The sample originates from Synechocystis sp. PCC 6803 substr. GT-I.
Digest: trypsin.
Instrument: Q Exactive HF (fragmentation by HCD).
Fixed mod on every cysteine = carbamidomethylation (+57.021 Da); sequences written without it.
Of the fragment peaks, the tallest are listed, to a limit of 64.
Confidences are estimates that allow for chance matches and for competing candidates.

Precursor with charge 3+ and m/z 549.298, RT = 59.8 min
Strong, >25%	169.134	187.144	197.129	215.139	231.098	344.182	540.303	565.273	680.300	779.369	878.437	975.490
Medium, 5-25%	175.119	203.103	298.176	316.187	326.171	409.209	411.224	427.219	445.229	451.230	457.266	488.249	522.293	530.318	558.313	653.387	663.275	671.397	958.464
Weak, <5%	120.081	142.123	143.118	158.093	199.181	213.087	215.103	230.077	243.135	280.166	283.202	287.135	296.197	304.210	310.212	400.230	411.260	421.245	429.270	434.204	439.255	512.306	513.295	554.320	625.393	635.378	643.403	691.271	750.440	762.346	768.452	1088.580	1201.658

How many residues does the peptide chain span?
Peptide length = 14 residues.

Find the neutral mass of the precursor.
First m/z − 1.00728, then × 3: 1644.872 Da.

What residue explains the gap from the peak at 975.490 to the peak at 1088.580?
Gap: 113.090 | Match: leucine or isoleucine (L/I) | Residue mass: 113.084

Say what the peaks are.
175.12 → y(1)
451.23 → y(3)
565.27 → y(4)
680.30 → y(5)
779.37 → y(6)
878.44 → y(7)
975.49 → y(8)
488.25 → y(8)^2+
1088.58 → y(9)
1201.66 → y(10)
215.14 → b(2)
316.19 → b(3)
445.23 → b(4)
558.31 → b(5)
671.40 → b(6)
768.45 → b(7)
158.09 → y(1)-NH3
287.14 → y(2)-NH3
434.20 → y(3)-NH3
663.28 → y(5)-NH3
762.35 → y(6)-NH3
958.46 → y(8)-NH3
197.13 → b(2)-H2O
298.18 → b(3)-H2O
427.22 → b(4)-H2O
540.30 → b(5)-H2O
653.39 → b(6)-H2O
750.44 → b(7)-H2O
187.14 → a(2)
530.32 → a(5)
643.40 → a(6)
203.10 → internal TE-CO
213.09 → internal TE-H2O
215.10 → internal VD
230.08 → internal DN
231.10 → internal TE
243.14 → internal EL
296.20 → internal PVV
310.21 → internal LPV
326.17 → internal ITE-H2O
344.18 → internal ITE
411.22 → internal PVVD
457.27 → internal ITEL
120.08 → Imm-F

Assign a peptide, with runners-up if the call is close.
TITELLPVVDNFER
Probability correct: 0.99

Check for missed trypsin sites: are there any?
None present.

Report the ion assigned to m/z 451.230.
m/z 451.230: y(3), the last 3 residues (FER), charge 1+.

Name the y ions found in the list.
y1, y3, y4, y5, y6, y7, y8, y9 and y10.